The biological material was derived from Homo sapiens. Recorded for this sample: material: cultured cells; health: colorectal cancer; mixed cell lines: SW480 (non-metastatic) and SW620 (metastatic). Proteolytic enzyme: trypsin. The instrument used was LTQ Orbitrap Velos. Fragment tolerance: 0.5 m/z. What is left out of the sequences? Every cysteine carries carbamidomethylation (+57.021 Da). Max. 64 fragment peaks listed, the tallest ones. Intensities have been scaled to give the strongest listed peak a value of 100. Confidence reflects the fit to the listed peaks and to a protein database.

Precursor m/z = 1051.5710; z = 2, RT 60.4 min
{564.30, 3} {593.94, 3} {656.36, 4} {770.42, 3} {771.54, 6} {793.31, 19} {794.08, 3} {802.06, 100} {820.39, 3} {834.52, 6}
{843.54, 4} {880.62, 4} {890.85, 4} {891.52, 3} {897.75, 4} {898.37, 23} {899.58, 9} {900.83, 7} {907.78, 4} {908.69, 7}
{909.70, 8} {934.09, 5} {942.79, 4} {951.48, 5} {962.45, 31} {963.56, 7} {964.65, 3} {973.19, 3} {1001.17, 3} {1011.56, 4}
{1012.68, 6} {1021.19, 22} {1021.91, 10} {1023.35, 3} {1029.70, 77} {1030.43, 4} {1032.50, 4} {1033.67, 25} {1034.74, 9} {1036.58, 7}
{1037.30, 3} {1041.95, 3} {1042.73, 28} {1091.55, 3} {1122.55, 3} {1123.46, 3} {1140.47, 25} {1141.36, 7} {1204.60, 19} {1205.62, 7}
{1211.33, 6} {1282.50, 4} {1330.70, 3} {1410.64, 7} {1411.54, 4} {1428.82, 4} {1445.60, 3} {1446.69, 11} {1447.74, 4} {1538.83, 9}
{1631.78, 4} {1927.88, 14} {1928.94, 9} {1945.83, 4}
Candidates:
  TVSPDRLELEAAQKFLER: 0.99
Precursor error: +5.1 ppm; Bond coverage: 12 of 17; Protein's organism: Homo sapiens; Measured neutral mass: 2101.127 Da
Labelled peaks: 564.30 is y4, 656.36 is b6, 793.31 is y13-H2O++ or y13-NH3++, 802.06 is y13++, 820.39 is y6, 891.52 is y7, 898.37 is b8, 951.48 is y16++, 962.45 is y8, 963.56 is y8 iso1, 1001.17 is y17++, 1011.56 is b9, 1042.73 is p-H2O++, 1091.55 is y9, 1122.55 is b10-H2O, 1140.47 is b10, 1141.36 is b10 iso1, 1204.60 is y10, 1205.62 is y10 iso1, 1282.50 is b12, 1410.64 is b13, 1411.54 is b13 iso1, 1428.82 is y12-H2O, 1446.69 is y12, 1447.74 is y12 iso1, 1538.83 is b14, 1927.88 is b17, 1928.94 is b17 iso1